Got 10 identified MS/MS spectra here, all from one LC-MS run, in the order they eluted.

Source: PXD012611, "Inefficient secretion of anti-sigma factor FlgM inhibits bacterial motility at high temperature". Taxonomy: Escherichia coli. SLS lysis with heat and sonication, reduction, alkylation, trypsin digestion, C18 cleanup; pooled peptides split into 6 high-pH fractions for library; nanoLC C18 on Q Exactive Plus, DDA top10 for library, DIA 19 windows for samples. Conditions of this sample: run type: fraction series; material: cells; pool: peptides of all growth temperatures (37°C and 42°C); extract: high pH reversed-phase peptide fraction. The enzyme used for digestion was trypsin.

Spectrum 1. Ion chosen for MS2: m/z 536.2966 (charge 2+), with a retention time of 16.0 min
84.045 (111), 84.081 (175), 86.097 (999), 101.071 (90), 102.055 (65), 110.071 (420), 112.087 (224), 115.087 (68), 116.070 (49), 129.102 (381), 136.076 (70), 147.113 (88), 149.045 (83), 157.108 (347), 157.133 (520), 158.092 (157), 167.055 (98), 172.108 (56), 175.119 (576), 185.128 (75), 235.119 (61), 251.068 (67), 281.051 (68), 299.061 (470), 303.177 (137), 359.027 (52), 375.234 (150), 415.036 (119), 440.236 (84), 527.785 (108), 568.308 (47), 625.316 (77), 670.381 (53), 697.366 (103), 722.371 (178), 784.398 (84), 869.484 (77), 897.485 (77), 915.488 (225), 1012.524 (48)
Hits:
  RPTGGVESLR (90%)
Mods: none | Chemical formula: C44H78N16O15 | Matched intensity: 49% | Bonds covered: 4 of 9 | Protein: Phosphoenolpyruvate carboxylase (ppc, Q8X743) | Protein's organism: Escherichia coli
Annotated peaks: {"imm. E-H2O": 84.045, "imm. L/I": 86.097, "imm. E": 102.055, "imm. R-NH3": 112.087, "y1-H2O": 157.108, "y1-NH3": 158.092, "y1": 175.119, "y3": 375.234, "b9-H2O²⁺": 440.236, "parent-NH3²⁺": 527.785, "b7": 697.366, "b8": 784.398, "a9": 869.484, "b9": 897.485, "y9": 915.488}

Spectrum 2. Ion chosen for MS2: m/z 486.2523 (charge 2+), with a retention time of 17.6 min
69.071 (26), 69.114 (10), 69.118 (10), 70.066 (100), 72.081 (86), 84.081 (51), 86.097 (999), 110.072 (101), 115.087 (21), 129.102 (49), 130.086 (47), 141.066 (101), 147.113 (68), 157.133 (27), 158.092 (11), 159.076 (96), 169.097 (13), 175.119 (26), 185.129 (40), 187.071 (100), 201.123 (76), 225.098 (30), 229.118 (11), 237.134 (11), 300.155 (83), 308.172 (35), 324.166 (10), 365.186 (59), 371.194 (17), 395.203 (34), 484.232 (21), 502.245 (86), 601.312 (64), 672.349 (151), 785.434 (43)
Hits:
  ADIAVHSMK (99%)
Mods: none | Chemical formula: C41H70N12O13S | Matched intensity: 88% | Bonds covered: 6 of 8 | Protein: Porphobilinogen deaminase (hemC, Q8XAP3) | Protein's organism: Escherichia coli
Annotated peaks: {"imm. V": 72.081, "imm. K-NH3": 84.081, "imm. L/I": 86.097, "imm. H": 110.072, "y1-H2O": 129.102, "y1-NH3": 130.086, "y1": 147.113, "internal-IA-CO": 157.133, "a2": 159.076, "internal-IA": 185.129, "b2": 187.071, "internal-DI-CO": 201.123, "internal-HS": 225.098, "internal-DI": 229.118, "internal-VH": 237.134, "b3": 300.155, "internal-AVH": 308.172, "internal-VHS": 324.166, "y3": 365.186, "b4": 371.194, "internal-AVHS": 395.203, "y4-H2O": 484.232, "y4": 502.245, "y5": 601.312, "y6": 672.349, "y7": 785.434}

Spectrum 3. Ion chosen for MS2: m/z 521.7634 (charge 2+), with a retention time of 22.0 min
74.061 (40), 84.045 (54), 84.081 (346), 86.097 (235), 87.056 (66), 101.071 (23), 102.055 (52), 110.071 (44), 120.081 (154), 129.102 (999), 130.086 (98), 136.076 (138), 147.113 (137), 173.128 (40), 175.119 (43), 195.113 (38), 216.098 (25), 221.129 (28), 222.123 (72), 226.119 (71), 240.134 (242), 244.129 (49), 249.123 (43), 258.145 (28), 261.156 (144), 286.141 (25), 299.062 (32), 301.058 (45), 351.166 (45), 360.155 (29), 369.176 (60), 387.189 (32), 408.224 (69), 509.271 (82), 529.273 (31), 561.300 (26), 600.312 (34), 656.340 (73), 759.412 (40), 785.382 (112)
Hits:
  EKEFTFNK (99%)
Mods: none | Chemical formula: C48H71N11O15 | Matched intensity: 72% | Bonds covered: 6 of 7 | Protein: D-alanyl-D-alanine carboxypeptidase DacC (dacC, P08506) | Protein's organism: Escherichia coli
Annotated peaks: {"imm. T": 74.061, "imm. E-H2O": 84.045, "imm. K-NH3": 84.081, "imm. N": 87.056, "a1": 102.055, "imm. F": 120.081, "y1-H2O": 129.102, "y1-NH3": 130.086, "y1": 147.113, "b2-H2O": 240.134, "y2-NH3": 244.129, "b2": 258.145, "y2": 261.156, "b3-H2O": 369.176, "b3": 387.189, "y3": 408.224, "y4": 509.271, "y5": 656.340, "y6": 785.382}

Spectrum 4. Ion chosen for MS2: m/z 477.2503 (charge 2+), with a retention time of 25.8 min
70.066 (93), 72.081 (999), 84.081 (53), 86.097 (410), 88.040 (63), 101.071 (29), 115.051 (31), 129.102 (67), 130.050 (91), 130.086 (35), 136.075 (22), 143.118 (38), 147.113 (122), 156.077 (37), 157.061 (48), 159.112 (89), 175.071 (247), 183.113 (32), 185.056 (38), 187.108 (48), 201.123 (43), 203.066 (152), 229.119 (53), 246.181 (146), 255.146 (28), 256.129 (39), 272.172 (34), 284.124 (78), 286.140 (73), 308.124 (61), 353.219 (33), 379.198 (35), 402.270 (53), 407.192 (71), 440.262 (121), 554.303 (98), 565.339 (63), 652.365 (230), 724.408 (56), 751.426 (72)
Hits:
  DSVSYGVVK (99%)
Mods: none | Chemical formula: C42H68N10O15 | Matched intensity: 64% | Bonds covered: 6 of 8 | Protein: Fructose-bisphosphate aldolase class 2 (fbaA, P0AB72) | Protein's organism: Escherichia coli
Annotated peaks: {"imm. V": 72.081, "imm. K-NH3": 84.081, "a1": 88.040, "y1-H2O": 129.102, "y1-NH3": 130.086, "imm. Y": 136.075, "y1": 147.113, "internal-SV-CO": 159.112, "a2": 175.071, "b2-H2O": 185.056, "internal-SV": 187.108, "b2": 203.066, "y2": 246.181, "b3-H2O": 284.124, "internal-SYG": 308.124, "y4": 402.270, "internal-VSYG": 407.192, "y5": 565.339, "y6": 652.365}

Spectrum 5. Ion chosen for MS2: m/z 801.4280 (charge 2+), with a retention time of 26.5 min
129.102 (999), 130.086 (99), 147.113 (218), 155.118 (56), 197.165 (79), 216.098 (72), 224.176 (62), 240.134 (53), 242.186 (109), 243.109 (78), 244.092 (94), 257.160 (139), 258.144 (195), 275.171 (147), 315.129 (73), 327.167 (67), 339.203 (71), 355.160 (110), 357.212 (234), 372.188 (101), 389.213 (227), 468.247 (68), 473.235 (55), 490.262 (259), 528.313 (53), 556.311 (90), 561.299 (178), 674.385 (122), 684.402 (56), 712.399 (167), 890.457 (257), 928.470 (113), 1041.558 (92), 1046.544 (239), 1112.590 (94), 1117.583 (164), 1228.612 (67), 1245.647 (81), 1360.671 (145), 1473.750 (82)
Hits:
  KLDQAGVSELATNQK (99%)
Mods: none | Chemical formula: C67H116N20O25 | Matched intensity: 94% | Bonds covered: 12 of 14 | Protein: tRNA (guanine-N(1)-)-methyltransferase (trmD, P0A875) | Protein's organism: Escherichia coli
Annotated peaks: {"y1-H2O": 129.102, "y1-NH3": 130.086, "y1": 147.113, "internal-TN": 216.098, "b2-H2O": 224.176, "b2": 242.186, "internal-NQ": 243.109, "internal-DQ": 244.092, "y2-H2O": 257.160, "y2-NH3": 258.144, "y2": 275.171, "internal-DQA": 315.129, "b3-H2O": 339.203, "b3": 357.212, "y3-NH3": 372.188, "y3": 389.213, "b4-NH3": 468.247, "y4-NH3": 473.235, "y4": 490.262, "a5": 528.313, "b5": 556.311, "y5": 561.299, "y6": 674.385, "a7": 684.402, "b7": 712.399, "y8": 890.457, "b9": 928.470, "b10": 1041.558, "y10": 1046.544, "b11": 1112.590, "y11": 1117.583, "y12-NH3": 1228.612, "y12": 1245.647, "y13": 1360.671, "y14": 1473.750}

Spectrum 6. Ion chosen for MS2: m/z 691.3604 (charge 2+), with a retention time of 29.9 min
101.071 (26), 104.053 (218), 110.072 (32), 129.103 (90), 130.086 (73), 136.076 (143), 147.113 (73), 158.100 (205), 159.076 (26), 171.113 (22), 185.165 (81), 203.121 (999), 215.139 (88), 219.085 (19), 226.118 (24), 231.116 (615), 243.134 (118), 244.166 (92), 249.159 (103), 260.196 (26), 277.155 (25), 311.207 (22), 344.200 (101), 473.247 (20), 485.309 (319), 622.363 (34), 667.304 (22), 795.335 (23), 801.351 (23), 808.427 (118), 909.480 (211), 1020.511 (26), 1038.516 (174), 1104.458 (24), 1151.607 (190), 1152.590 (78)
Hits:
  MVLETGEHPGALK (99%)
Mods: none | Chemical formula: C60H100N16O19S | Matched intensity: 80% | Bonds covered: 8 of 12 | Protein: Pyrroline-5-carboxylate reductase (proC, P0A9L8) | Protein's organism: Escherichia coli
Annotated peaks: {"imm. M": 104.053, "imm. H": 110.072, "y1-H2O": 129.103, "y1-NH3": 130.086, "y1": 147.113, "internal-TG": 159.076, "a2": 203.121, "internal-LE-CO": 215.139, "internal-PGA": 226.118, "b2": 231.116, "internal-LE": 243.134, "y2": 260.196, "b3": 344.200, "b4": 473.247, "y5": 485.309, "y6": 622.363, "y8": 808.427, "y9": 909.480, "y10-H2O": 1020.511, "y10": 1038.516, "y11": 1151.607}

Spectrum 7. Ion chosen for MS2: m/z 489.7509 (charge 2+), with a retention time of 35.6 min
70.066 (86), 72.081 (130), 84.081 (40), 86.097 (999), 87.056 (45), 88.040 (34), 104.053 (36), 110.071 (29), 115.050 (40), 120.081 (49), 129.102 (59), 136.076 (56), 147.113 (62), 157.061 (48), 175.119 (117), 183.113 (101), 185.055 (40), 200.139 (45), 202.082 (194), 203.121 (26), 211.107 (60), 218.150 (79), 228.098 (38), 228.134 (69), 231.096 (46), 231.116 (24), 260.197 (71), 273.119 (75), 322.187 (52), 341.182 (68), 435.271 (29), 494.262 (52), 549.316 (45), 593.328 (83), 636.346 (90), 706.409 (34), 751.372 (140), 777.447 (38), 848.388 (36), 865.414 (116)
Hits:
  LNDSNLFR (90%)
Mods: none | Chemical formula: C42H67N13O14 | Matched intensity: 61% | Bonds covered: 7 of 7 | Protein: Succinate-semialdehyde dehydrogenase [NADP(+)] GabD (gabD, P25526) | Protein's organism: Escherichia coli
Annotated peaks: {"imm. L/I": 86.097, "imm. N": 87.056, "imm. D": 88.040, "imm. F": 120.081, "y1": 175.119, "a2": 200.139, "internal-SN": 202.082, "b2-NH3": 211.107, "b2": 228.134, "y2": 322.187, "y3": 435.271, "y4": 549.316, "y5": 636.346, "y6": 751.372, "y7-NH3": 848.388, "y7": 865.414}

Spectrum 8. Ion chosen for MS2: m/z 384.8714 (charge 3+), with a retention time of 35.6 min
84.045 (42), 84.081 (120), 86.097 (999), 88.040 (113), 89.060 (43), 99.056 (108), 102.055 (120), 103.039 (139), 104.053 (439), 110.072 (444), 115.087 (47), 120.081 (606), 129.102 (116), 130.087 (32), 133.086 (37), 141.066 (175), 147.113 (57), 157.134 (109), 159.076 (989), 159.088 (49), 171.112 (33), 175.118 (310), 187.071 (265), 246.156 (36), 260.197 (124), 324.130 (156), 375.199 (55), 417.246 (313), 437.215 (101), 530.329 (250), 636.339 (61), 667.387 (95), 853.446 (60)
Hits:
  DALGEHILER (99%)
Mods: none | Chemical formula: C49H81N15O17 | Matched intensity: 65% | Bonds covered: 6 of 9 | Protein: Phosphoenolpyruvate carboxylase (ppc, Q8X743) | Protein's organism: Escherichia coli
Annotated peaks: {"imm. E-H2O": 84.045, "imm. L/I": 86.097, "a1": 88.040, "imm. E": 102.055, "imm. H": 110.072, "a2": 159.076, "internal-LG": 171.112, "y1": 175.118, "b2": 187.071, "internal-GEH": 324.130, "y3": 417.246, "internal-LGEH": 437.215, "y4": 530.329, "y5": 667.387, "y7": 853.446}

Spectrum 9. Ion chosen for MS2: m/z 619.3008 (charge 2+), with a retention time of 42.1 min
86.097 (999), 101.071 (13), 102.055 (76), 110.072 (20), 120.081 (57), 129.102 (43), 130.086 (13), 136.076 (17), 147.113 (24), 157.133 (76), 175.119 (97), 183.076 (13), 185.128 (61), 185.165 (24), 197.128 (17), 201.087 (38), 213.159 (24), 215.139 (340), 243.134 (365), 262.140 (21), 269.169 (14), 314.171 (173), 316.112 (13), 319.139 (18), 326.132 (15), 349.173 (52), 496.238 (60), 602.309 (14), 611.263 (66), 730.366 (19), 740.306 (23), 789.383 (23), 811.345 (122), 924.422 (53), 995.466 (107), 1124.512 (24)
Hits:
  IEALAEDFSDK (99%)
Mods: none | Chemical formula: C54H84N12O21 | Matched intensity: 90% | Bonds covered: 10 of 10 | Protein: Glutamine--fructose-6-phosphate aminotransferase [isomerizing] (glmS, Q8XEG2) | Protein's organism: Escherichia coli
Annotated peaks: {"imm. L/I": 86.097, "imm. E": 102.055, "imm. F": 120.081, "y1-H2O": 129.102, "y1-NH3": 130.086, "y1": 147.113, "internal-AL-CO": 157.133, "internal-EA-H2O": 183.076, "internal-AL": 185.128, "internal-EA": 201.087, "a2": 215.139, "b2": 243.134, "y2": 262.140, "b3": 314.171, "internal-AED": 316.112, "y3": 349.173, "y4": 496.238, "y5": 611.263, "y6": 740.306, "y7": 811.345, "y8": 924.422, "y9": 995.466, "y10": 1124.512}

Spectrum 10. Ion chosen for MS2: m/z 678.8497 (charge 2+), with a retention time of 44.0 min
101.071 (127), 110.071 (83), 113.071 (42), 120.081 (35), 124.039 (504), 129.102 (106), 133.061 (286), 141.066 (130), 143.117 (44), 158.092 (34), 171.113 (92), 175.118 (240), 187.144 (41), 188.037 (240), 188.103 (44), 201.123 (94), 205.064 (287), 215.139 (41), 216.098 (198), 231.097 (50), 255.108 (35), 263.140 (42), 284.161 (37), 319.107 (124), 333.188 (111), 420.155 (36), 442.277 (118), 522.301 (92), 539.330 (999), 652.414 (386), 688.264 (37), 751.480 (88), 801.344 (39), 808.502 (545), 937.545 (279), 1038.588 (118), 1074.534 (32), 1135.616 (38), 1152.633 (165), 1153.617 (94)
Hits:
  GM(ox)NTEGVLPGPLR (99%)
Mods: oxidation on M2 | Chemical formula: C57H97N17O19S | Matched intensity: 67% | Bonds covered: 9 of 12 | Protein: L-serine dehydratase 1 (sdaA, P16095) | Protein's organism: Escherichia coli
Annotated peaks: {"b2-CH4SO": 141.066, "y1-NH3": 158.092, "y1": 175.118, "internal-NT-CO": 188.103, "b2": 205.064, "internal-NT": 216.098, "internal-TE": 231.097, "b3-CH4SO": 255.108, "b3": 319.107, "b4": 420.155, "y4": 442.277, "y5-NH3": 522.301, "y5": 539.330, "y6": 652.414, "b7-NH3": 688.264, "y7": 751.480, "b8-NH3": 801.344, "y8": 808.502, "y9": 937.545, "y10": 1038.588, "y11-NH3": 1135.616, "y11": 1152.633}